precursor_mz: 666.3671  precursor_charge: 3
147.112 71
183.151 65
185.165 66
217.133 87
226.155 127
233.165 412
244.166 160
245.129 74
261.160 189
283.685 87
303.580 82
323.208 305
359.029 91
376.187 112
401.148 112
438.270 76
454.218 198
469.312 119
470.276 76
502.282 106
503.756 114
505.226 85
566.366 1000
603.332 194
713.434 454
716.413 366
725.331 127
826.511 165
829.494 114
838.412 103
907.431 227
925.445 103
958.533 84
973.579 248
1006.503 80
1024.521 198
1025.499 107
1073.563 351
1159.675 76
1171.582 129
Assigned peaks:
* 147.112 = y1
* 244.166 = y2
* 469.312 = y4
* 566.366 = y5
* 283.685 = y5²⁺
* 713.434 = y6
* 826.511 = y7
* 973.579 = y8
* 1159.675 = y10
* 401.148 = b3
* 725.331 = b7
* 838.412 = b8
* 925.445 = b9
* 1024.521 = b10
* 1171.582 = b11
* 226.155 = y2-H2O
* 907.431 = b9-H2O
* 1006.503 = b10-H2O
* 217.133 = int(FP-CO)
* 233.165 = int(FI-CO)
* 245.129 = int(FP)
* 261.160 = int(FI)
* 323.208 = int(PPK)
* 438.270 = int(PLGGL)
* 470.276 = int(FPPK)
Best candidate: C[+71.0371]PEPLGGLSVFIFPPKPK
Est. probability: 0.99
PTMs: propionamide on C1; Elemental formula: C96H149N21O23S; Calculated mass: 1996.0856 Da; Error: -3.1 ppm; Matched intensity: 69%; Bonds covered: 11 of 17; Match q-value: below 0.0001

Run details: Species sampled: Bos taurus. Sample details: strain: German Holstein; material: kidney cortex and medulla; medium: total mixed ration, 15% crude protein. The digestion used trypsin. Measurements were performed with Q Exactive HF as the instrument.